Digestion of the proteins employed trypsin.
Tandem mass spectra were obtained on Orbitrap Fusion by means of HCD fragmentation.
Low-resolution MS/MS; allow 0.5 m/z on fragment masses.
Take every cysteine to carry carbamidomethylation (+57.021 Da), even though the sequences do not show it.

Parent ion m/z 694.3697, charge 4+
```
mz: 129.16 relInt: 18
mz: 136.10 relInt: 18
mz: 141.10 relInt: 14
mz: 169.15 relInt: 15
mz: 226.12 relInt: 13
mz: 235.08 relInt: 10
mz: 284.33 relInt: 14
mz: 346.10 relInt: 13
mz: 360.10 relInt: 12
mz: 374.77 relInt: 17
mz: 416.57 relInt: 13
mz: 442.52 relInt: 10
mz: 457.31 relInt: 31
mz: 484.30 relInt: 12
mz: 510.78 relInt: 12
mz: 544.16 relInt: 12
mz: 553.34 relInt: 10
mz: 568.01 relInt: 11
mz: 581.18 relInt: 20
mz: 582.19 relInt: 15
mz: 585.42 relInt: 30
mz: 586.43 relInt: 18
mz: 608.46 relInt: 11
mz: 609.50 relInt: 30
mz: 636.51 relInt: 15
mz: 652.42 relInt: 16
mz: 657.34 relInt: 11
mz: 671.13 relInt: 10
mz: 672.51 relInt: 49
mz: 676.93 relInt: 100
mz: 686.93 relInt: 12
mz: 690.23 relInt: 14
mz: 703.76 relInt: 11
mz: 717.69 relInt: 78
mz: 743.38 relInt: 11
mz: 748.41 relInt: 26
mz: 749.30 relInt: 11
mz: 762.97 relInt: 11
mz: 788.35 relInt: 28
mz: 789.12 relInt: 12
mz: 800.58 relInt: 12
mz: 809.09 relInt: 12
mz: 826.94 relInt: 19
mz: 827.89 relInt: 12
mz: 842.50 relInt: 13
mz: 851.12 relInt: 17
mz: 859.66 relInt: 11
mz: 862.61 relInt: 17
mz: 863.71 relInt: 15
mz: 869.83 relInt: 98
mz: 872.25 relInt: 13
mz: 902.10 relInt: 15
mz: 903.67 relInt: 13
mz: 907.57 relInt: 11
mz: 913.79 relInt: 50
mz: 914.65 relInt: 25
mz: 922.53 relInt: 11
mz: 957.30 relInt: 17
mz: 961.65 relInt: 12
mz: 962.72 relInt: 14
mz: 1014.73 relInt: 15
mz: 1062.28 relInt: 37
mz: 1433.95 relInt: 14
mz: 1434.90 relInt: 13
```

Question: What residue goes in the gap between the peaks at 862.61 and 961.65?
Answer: Measured gap 99.04 versus residue mass 99.07: a match to valine (V).

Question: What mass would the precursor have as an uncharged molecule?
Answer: 2773.450 Da = 4 × (m/z − 1.00728).

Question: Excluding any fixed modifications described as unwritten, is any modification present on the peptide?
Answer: Nope.

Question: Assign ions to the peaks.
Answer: [(136.10, "imm Y"), (141.10, "a2"), (169.15, "b2"), (226.12, "b3"), (374.77, "y6²⁺"), (457.31, "y4"), (585.42, "y5"), (609.50, "y16³⁺"), (652.42, "b7"), (690.23, "prec-H2O⁴⁺"), (717.69, "y12²⁺"), (748.41, "y6"), (749.30, "y6 13C"), (826.94, "y22³⁺"), (851.12, "b17²⁺"), (862.61, "y7"), (869.83, "y24³⁺"), (902.10, "y25³⁺"), (907.57, "b18²⁺"), (913.79, "y16²⁺"), (957.30, "b19²⁺"), (961.65, "y8"), (1062.28, "y19²⁺"), (1433.95, "y12"), (1434.90, "y12 13C")]

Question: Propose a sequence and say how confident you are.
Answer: APGAFAHPTVPSAHPYVLVNYQGKPR (prob. 99%)

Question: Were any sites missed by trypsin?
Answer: Zero missed sites.